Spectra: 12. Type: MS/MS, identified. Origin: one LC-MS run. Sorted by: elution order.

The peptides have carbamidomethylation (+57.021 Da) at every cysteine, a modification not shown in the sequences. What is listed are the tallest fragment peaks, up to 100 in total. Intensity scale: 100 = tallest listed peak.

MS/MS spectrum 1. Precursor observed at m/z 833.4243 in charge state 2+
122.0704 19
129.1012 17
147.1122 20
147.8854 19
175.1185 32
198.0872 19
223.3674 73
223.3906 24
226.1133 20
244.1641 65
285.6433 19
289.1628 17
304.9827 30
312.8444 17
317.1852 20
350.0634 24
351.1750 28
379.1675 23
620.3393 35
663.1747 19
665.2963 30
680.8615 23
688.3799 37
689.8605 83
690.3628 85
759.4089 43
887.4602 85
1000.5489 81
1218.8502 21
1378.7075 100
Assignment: ASQPSGHLQASQALNR picked at isotope +1, probability 0.90
Peak identities:
m/z 1378.71: y13
m/z 887.46: y8
m/z 690.36: y13++ M+1
m/z 689.86: y13++
m/z 1000.55: y9
m/z 759.41: y7
m/z 688.38: y6
m/z 175.12: y1
m/z 665.30: b7
m/z 680.86: y13-H2O++
m/z 289.16: y2

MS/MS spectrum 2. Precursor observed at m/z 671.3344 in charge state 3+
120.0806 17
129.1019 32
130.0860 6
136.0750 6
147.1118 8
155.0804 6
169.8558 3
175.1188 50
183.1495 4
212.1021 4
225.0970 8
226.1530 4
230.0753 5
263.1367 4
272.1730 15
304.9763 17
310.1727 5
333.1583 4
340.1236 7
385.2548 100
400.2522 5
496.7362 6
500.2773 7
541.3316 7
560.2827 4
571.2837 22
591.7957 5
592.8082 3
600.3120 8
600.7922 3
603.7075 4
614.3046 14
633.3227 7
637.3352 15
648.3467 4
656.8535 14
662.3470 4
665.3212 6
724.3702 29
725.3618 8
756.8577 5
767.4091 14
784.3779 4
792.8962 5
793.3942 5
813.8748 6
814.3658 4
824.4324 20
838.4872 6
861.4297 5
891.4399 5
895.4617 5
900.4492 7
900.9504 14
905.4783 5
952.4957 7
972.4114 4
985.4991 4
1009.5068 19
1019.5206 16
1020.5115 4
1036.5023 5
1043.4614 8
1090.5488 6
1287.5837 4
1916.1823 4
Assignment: GGPGGTPRPIEMHSHDPLR picked at isotope +1, probability 0.99
Peak identities:
m/z 385.25: y3
m/z 175.12: y1
m/z 724.37: y6
m/z 1019.52: b11
m/z 637.34: y5
m/z 900.95: y16++ M+1
m/z 225.10: int(HS)
m/z 900.45: y16++
m/z 500.28: y4
m/z 340.12: int(SHD)
m/z 813.87: b16++
m/z 496.74: y8++
m/z 665.32: parent-NH3+++
m/z 155.08: int(GP)
m/z 310.17: y5-H2O++
m/z 891.44: y16-H2O++
m/z 861.43: y7
m/z 793.39: y13++ M+1
m/z 792.90: y13++
m/z 212.10: b3
m/z 784.38: y13-NH3++

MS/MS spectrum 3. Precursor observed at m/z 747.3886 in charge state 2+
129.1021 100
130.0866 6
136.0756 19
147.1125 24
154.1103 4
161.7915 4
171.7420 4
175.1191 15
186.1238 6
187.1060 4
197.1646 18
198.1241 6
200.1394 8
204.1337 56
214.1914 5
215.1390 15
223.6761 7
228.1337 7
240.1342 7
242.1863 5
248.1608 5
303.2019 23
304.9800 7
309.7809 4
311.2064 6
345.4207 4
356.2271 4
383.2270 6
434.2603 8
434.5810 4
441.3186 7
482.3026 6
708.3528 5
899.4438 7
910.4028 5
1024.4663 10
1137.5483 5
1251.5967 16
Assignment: KININSDNYQVGK picked at isotope +1, probability 0.99
Peak identities:
m/z 129.10: y1-H2O
m/z 204.13: y2
m/z 147.11: y1
m/z 303.20: y3
m/z 136.08: Imm-Y
m/z 1251.60: y11
m/z 1024.47: y9
m/z 200.14: int(IN-CO)
m/z 228.13: int(IN)
m/z 130.09: y1-NH3
m/z 186.12: y2-H2O
m/z 214.19: a2
m/z 1137.55: y10
m/z 242.19: b2
m/z 187.11: y2-NH3
m/z 356.23: b3

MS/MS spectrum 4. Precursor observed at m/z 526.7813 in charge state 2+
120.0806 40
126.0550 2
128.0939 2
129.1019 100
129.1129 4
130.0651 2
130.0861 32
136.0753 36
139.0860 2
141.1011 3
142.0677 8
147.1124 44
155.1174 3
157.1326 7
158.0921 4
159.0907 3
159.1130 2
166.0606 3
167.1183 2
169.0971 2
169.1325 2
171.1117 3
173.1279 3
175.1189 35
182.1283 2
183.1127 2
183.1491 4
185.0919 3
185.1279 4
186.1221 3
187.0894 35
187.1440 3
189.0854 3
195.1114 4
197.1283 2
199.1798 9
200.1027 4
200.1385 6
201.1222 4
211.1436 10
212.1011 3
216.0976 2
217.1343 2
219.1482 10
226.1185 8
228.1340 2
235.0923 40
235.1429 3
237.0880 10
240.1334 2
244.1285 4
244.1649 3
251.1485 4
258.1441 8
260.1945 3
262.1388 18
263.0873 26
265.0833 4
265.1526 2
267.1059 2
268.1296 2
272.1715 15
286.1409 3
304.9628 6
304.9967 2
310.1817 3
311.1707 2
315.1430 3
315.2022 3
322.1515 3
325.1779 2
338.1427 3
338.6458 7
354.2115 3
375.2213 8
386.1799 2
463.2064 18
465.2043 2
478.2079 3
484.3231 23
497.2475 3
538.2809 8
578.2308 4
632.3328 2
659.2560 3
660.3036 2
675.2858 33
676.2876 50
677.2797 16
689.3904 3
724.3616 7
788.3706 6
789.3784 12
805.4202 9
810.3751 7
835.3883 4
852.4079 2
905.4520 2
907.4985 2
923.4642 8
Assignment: KAQWYLDK picked at isotope +1, probability 0.99
Peak identities:
m/z 129.10: y1-H2O
m/z 147.11: y1
m/z 136.08: Imm-Y
m/z 130.09: y1-NH3
m/z 262.14: y2
m/z 375.22: y3
m/z 923.46: y7
m/z 538.28: y4
m/z 724.36: y5
m/z 200.14: b2
m/z 835.39: y6-NH3
m/z 244.13: y2-H2O
m/z 497.25: b4-NH3
m/z 310.18: b3-H2O
m/z 478.21: int(QWY)
m/z 159.09: Imm-W
m/z 386.18: int(AQW)
m/z 182.13: b2-H2O
m/z 905.45: b7
m/z 311.17: b3-NH3
m/z 183.11: b2-NH3
m/z 660.30: b5-NH3

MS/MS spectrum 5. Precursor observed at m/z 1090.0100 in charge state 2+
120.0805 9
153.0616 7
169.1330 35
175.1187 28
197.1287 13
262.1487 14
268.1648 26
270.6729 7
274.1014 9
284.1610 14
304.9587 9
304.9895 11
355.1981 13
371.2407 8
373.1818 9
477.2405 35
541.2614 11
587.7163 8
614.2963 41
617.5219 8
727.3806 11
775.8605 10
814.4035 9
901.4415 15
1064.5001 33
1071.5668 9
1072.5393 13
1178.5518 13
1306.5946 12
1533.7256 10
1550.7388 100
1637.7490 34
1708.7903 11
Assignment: GESPVASPFQNYSSIHSQSR picked at isotope +1, probability 0.99
Peak identities:
m/z 1550.74: y13
m/z 614.30: y5
m/z 477.24: y4
m/z 169.13: int(PV-CO)
m/z 1637.75: y14
m/z 1064.50: y9
m/z 175.12: y1
m/z 268.16: int(PVA)
m/z 901.44: y8
m/z 262.15: y2
m/z 284.16: int(SPV)
m/z 197.13: int(PV)
m/z 355.20: int(SPVA)
m/z 1178.55: y10
m/z 1306.59: y11
m/z 541.26: b6
m/z 727.38: y6
m/z 1708.79: y15
m/z 775.86: y13++
m/z 1533.73: y13-NH3
m/z 373.18: y3-NH3
m/z 814.40: y7
m/z 120.08: Imm-F
m/z 274.10: b3

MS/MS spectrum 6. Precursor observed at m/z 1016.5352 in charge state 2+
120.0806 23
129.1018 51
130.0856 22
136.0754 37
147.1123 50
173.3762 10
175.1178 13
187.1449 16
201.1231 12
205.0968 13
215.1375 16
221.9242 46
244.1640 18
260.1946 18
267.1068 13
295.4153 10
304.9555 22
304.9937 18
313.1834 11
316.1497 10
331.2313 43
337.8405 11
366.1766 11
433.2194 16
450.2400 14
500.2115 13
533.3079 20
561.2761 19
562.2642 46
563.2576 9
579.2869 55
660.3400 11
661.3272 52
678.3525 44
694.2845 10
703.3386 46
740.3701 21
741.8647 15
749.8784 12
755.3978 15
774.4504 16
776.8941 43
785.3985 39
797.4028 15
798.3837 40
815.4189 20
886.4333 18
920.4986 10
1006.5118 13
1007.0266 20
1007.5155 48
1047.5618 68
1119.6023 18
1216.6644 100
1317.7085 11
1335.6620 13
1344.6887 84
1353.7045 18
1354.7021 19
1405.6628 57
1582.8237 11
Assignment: QALHEVHPISSGLEAMALK picked at isotope +1, probability 0.99
Peak identities:
m/z 1216.66: y12
m/z 579.29: b5
m/z 661.33: b6-NH3
m/z 129.10: y1-H2O
m/z 147.11: y1
m/z 1007.52: parent-NH3++
m/z 562.26: b5-NH3
m/z 678.35: b6
m/z 331.23: y3
m/z 776.89: b15-NH3++
m/z 798.38: b7-NH3
m/z 785.40: b15++
m/z 130.09: y1-NH3
m/z 815.42: b7
m/z 533.31: y5
m/z 1007.03: parent-H2O++
m/z 1354.70: y13 M+1
m/z 561.28: b5-H2O
m/z 260.19: y2
m/z 886.43: b17++
m/z 1353.70: y13
m/z 1119.60: y11
m/z 433.22: b4-NH3
m/z 797.40: b7-H2O
m/z 450.24: b4
m/z 1006.51: y10
m/z 267.11: int(HE)
m/z 749.88: b14++
m/z 201.12: int(IS)
m/z 660.34: b6-H2O
m/z 313.18: b3
m/z 366.18: int(HEV)

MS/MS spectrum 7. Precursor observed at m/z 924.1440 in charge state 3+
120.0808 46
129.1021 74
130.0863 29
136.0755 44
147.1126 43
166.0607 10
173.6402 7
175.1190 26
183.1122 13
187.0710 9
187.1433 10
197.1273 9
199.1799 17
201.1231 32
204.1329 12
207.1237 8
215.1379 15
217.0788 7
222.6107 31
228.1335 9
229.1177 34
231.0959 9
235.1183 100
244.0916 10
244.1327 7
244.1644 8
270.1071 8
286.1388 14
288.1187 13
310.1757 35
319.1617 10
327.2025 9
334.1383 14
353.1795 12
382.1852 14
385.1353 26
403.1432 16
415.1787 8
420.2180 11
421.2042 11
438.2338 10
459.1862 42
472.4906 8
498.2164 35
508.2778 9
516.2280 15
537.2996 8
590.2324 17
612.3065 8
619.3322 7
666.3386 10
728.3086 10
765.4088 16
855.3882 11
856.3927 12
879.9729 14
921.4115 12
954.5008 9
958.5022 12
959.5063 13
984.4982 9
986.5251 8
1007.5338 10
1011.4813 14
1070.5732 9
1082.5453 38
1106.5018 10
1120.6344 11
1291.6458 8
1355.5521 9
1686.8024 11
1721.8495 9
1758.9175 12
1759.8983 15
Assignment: LDGETIPHFPANQEVLNKVEVQYK picked at isotope +2, probability 0.99
Peak identities:
m/z 129.10: y1-H2O
m/z 120.08: Imm-F
m/z 136.08: Imm-Y
m/z 147.11: y1
m/z 498.22: b5-H2O
m/z 310.18: y2
m/z 229.12: b2
m/z 201.12: a2
m/z 130.09: y1-NH3
m/z 765.41: y6
m/z 403.14: int(DGET)
m/z 516.23: b5
m/z 382.19: int(PHF)
m/z 286.14: b3
m/z 879.97: y15++
m/z 288.12: int(GET)
m/z 1758.92: y15
m/z 421.20: y3-NH3
m/z 1120.63: y9
m/z 438.23: y3
m/z 666.34: y5
m/z 1007.53: y8
m/z 1070.57: y18++
m/z 327.20: int(VLN)
m/z 537.30: y4
m/z 270.11: int(GET-H2O)
m/z 415.18: b4

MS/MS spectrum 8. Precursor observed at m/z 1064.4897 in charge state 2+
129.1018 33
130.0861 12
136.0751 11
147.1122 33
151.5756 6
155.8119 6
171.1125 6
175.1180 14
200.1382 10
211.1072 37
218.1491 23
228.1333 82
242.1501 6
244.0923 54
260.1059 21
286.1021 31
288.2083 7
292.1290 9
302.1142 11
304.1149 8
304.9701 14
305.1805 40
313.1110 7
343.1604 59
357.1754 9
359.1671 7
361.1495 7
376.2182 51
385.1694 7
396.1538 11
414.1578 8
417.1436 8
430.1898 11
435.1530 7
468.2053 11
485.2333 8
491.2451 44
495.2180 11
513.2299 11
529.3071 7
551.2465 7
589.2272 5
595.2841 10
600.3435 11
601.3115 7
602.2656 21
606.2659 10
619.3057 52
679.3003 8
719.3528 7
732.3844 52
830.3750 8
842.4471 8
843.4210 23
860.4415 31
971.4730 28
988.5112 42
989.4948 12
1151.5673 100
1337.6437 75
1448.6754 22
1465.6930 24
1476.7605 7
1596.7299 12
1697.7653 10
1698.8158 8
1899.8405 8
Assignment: VQDSTMQWYQQLQDASAK picked at isotope +1, probability 0.99
Peak identities:
m/z 1151.57: y10
m/z 228.13: b2
m/z 1337.64: y11
m/z 343.16: b3
m/z 244.09: int(QD)
m/z 732.38: y7
m/z 619.31: y6
m/z 376.22: y4
m/z 491.25: y5
m/z 988.51: y9
m/z 305.18: y3
m/z 211.11: b2-NH3
m/z 147.11: y1
m/z 129.10: y1-H2O
m/z 286.10: int(DST-H2O)
m/z 860.44: y8
m/z 971.47: y9-NH3
m/z 1465.69: y12
m/z 218.15: y2
m/z 843.42: y8-NH3
m/z 1448.68: y12-NH3
m/z 260.11: int(MQ)
m/z 130.09: y1-NH3
m/z 1596.73: y13
m/z 513.23: b5-H2O
m/z 136.08: Imm-Y
m/z 430.19: b4
m/z 606.27: int(QWYQ)
m/z 200.14: a2
m/z 1697.77: y14
m/z 292.13: int(YQ)
m/z 357.18: int(LQD)
m/z 1899.84: y16
m/z 485.23: int(QLQD)
m/z 304.11: int(DST)
m/z 435.15: int(DSTM)
m/z 361.15: int(TMQ)
m/z 242.15: int(QL)

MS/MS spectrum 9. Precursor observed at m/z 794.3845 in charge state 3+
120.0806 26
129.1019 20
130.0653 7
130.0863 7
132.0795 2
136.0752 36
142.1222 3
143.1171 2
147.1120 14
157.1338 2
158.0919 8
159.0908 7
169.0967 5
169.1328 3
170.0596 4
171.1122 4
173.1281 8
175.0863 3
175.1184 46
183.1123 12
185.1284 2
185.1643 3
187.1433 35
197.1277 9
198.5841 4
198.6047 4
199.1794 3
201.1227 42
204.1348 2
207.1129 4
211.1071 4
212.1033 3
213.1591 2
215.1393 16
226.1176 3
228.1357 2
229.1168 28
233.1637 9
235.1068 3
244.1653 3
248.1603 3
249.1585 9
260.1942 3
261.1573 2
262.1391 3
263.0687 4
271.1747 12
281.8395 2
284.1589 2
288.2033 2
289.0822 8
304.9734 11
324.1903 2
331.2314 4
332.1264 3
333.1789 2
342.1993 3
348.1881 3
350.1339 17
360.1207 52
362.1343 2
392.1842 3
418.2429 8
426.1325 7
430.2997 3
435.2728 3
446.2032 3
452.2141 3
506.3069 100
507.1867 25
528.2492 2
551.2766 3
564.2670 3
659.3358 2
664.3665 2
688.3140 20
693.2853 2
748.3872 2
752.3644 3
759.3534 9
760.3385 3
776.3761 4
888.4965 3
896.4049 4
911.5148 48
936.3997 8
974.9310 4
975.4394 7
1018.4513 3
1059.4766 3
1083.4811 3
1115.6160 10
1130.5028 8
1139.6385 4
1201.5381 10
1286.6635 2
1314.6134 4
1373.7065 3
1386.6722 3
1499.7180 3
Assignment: EVIYDM[Oxidation]LNALAAYHAPEEADK picked at isotope +2, probability 0.90
Peak identities:
m/z 201.12: a2
m/z 136.08: Imm-Y
m/z 229.12: b2
m/z 129.10: y1-H2O
m/z 688.31: y6
m/z 147.11: y1
m/z 1201.54: y11
m/z 759.35: y7
m/z 1130.50: y10
m/z 130.09: y1-NH3
m/z 426.13: int(YDM[Oxidation])
m/z 896.40: y8
m/z 211.11: b2-H2O
m/z 1314.61: y12
m/z 1059.48: y9
m/z 262.14: y2
m/z 1499.72: y14
m/z 446.20: int(M[Oxidation]LNA)
m/z 342.20: b3
m/z 324.19: b3-H2O
m/z 333.18: y3

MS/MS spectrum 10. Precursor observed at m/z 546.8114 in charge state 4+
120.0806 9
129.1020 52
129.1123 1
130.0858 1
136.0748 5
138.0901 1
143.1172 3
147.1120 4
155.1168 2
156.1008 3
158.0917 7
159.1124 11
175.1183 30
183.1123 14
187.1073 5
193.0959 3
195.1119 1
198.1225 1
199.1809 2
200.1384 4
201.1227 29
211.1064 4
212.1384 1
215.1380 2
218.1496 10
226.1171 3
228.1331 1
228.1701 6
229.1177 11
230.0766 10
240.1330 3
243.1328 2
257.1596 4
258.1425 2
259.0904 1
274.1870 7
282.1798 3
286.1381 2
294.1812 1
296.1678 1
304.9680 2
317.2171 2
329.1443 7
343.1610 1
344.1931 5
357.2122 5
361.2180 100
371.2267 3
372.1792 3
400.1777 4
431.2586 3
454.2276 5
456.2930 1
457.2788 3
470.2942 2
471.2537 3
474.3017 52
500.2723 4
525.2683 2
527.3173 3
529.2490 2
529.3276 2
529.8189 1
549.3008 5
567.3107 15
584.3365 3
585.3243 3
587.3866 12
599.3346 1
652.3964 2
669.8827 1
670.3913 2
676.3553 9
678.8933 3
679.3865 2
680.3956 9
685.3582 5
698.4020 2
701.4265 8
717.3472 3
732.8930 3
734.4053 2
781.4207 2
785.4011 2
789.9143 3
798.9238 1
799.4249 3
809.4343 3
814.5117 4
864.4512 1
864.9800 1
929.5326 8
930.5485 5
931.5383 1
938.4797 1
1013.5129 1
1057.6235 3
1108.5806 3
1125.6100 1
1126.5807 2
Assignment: EVVKELEEGLKDINLLSVR picked at isotope +1, probability 0.99
Peak identities:
m/z 361.22: y3
m/z 474.30: y4
m/z 175.12: y1
m/z 201.12: a2
m/z 567.31: b5-H2O
m/z 587.39: y5
m/z 159.11: int(SV-CO)
m/z 229.12: b2
m/z 676.36: b12-H2O++
m/z 680.40: b6-H2O
m/z 929.53: y8
m/z 701.43: y6
m/z 274.19: y2
m/z 158.09: y1-NH3
m/z 228.17: int(VK)
m/z 344.19: y3-NH3
m/z 187.11: int(SV)
m/z 357.21: int(VKE)
m/z 685.36: b12++
m/z 500.27: int(KELE)
m/z 814.51: y7
m/z 257.16: y2-NH3
m/z 200.14: int(IN-CO)
m/z 211.11: b2-H2O
m/z 799.42: b14++ M+1
m/z 1108.58: b10-H2O
m/z 471.25: int(KDIN)
m/z 789.91: b14-H2O++
m/z 371.23: int(KEL)
m/z 457.28: y4-NH3
m/z 678.89: y12++
m/z 809.43: b7-H2O
m/z 1057.62: y9
m/z 585.32: b5
m/z 732.89: b13-H2O++
m/z 240.13: int(KE-H2O)
m/z 258.14: int(KE)
m/z 470.29: int(VKEL)
m/z 243.13: int(EL)
m/z 698.40: b6
m/z 215.14: int(EL-CO)
m/z 734.41: y13-H2O++
m/z 1126.58: b10
m/z 529.33: y9++
m/z 259.09: int(EE)
m/z 669.88: y12-H2O++
m/z 798.92: b14++
m/z 938.48: b8-H2O
m/z 456.29: y4-H2O
m/z 129.11: Imm-R
m/z 1013.51: b9
m/z 228.13: int(IN)
m/z 343.16: int(DIN)

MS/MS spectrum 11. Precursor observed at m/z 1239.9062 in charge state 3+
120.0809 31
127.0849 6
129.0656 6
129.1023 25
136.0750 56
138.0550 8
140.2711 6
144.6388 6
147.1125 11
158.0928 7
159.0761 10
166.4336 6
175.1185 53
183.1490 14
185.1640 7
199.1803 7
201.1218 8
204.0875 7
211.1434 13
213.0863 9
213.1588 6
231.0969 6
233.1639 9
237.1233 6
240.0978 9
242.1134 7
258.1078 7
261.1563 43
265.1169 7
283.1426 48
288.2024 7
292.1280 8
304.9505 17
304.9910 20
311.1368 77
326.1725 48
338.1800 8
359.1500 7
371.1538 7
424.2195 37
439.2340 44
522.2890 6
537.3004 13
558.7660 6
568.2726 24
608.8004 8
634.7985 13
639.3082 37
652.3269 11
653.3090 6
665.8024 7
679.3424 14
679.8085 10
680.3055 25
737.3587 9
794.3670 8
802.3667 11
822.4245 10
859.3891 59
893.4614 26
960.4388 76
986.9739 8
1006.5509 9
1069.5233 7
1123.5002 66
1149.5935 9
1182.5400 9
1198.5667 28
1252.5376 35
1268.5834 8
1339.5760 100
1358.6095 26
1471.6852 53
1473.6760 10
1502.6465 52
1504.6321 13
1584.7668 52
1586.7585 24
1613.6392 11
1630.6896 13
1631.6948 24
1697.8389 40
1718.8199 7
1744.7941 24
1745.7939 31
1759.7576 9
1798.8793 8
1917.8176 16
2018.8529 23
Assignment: LFTEVLDHNECLIITGTEQYSEYTGYAETYR picked at isotope +2, probability 0.99
Peak identities:
m/z 1339.58: y11
m/z 960.44: y8
m/z 1123.50: y9
m/z 859.39: y7
m/z 136.08: Imm-Y
m/z 1471.69: b12
m/z 175.12: y1
m/z 1584.77: b13
m/z 1502.65: y12
m/z 439.23: y3
m/z 261.16: b2
m/z 1697.84: b14
m/z 639.31: y5
m/z 1252.54: y10
m/z 120.08: Imm-F
m/z 1198.57: b10
m/z 1358.61: b11
m/z 680.31: b11++ M+1
m/z 1631.69: y13 M+1
m/z 568.27: y4
m/z 2018.85: y17
m/z 1917.82: y16
m/z 1630.69: y13
m/z 802.37: y6
m/z 159.08: int(TG)
m/z 679.81: b11++
m/z 240.10: int(EQ-H2O)
m/z 213.09: int(TE-H2O)
m/z 233.16: a2
m/z 1759.76: y14
m/z 338.18: y2
m/z 1798.88: b15
m/z 292.13: int(QY)
m/z 1069.52: b9
m/z 185.16: int(VL-CO)
m/z 158.09: y1-NH3
m/z 258.11: int(EQ)
m/z 265.12: int(YT)
m/z 213.16: int(VL)
m/z 231.10: int(TE)
m/z 237.12: int(YT-CO)

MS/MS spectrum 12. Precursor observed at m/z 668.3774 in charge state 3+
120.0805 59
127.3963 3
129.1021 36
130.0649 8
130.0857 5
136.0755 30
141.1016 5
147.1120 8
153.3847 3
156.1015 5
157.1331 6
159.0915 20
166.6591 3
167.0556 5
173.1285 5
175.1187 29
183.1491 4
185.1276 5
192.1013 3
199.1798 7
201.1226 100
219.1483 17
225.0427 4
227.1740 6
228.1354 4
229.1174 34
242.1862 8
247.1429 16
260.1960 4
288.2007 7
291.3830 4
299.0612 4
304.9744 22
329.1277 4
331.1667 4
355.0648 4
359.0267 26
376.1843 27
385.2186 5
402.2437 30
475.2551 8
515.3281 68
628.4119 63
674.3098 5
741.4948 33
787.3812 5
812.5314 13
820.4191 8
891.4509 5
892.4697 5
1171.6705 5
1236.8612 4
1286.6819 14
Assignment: DIFVLKDTEEALLINLR picked at isotope +1, probability 0.99
Peak identities:
m/z 201.12: a2
m/z 515.33: y4
m/z 628.41: y5
m/z 120.08: Imm-F
m/z 229.12: b2
m/z 741.49: y6
m/z 402.24: y3
m/z 175.12: y1
m/z 376.18: b3
m/z 219.15: int(FV-CO)
m/z 247.14: int(FV)
m/z 1286.68: y11
m/z 812.53: y7
m/z 475.26: b4
m/z 242.19: int(LK)
m/z 199.18: int(LL-CO)
m/z 288.20: y2
m/z 227.17: int(LL)
m/z 157.13: int(AL-CO)
m/z 1171.67: y10
m/z 385.22: y3-NH3
m/z 185.13: int(AL)
m/z 228.14: int(IN)

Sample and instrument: This sample is of Mus musculus origin. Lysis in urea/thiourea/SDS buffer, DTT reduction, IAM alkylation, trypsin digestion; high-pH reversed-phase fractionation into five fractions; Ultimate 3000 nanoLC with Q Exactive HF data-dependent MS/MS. The sample was digested using trypsin. Peptides were fragmented with HCD and the spectra were recorded on Q Exactive HF.